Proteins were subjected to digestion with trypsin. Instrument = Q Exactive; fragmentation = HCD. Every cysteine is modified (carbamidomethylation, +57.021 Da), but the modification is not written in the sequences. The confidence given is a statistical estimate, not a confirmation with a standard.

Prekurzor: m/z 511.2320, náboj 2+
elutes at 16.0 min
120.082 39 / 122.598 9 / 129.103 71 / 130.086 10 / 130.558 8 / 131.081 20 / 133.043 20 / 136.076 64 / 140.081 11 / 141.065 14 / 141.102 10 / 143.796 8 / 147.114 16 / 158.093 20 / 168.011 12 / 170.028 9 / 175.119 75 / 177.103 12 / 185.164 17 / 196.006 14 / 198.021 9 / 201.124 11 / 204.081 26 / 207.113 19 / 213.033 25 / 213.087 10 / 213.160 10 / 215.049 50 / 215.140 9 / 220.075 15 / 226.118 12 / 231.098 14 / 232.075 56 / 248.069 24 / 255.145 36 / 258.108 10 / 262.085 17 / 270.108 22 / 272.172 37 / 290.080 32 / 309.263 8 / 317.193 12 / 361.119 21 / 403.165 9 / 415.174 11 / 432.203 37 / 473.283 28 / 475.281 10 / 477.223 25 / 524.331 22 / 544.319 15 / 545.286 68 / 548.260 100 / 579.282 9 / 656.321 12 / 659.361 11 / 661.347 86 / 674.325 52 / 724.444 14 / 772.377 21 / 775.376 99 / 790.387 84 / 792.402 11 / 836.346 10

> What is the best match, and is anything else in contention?
ACEIACAAR (99%)

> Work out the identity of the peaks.
133.043 → immonium C(cam)
158.093 → y1-NH3
175.119 → y1
204.081 → a2
232.075 → b2
317.193 → y3
361.119 → b3
403.165 → internal CEI
477.223 → y4
548.260 → y5
661.347 → y6
772.377 → y7-H2O
790.387 → y7

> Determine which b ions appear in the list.
b2 and b3.

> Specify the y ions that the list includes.
y1, y3, y4, y5, y6 and y7.

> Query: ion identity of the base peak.
That peak, m/z 548.260, is y5: the last 5 residues (ACAAR), charge 1+.

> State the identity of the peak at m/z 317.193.
Peak m/z 317.193 -> y3: the last 3 residues (AAR), charge 1+.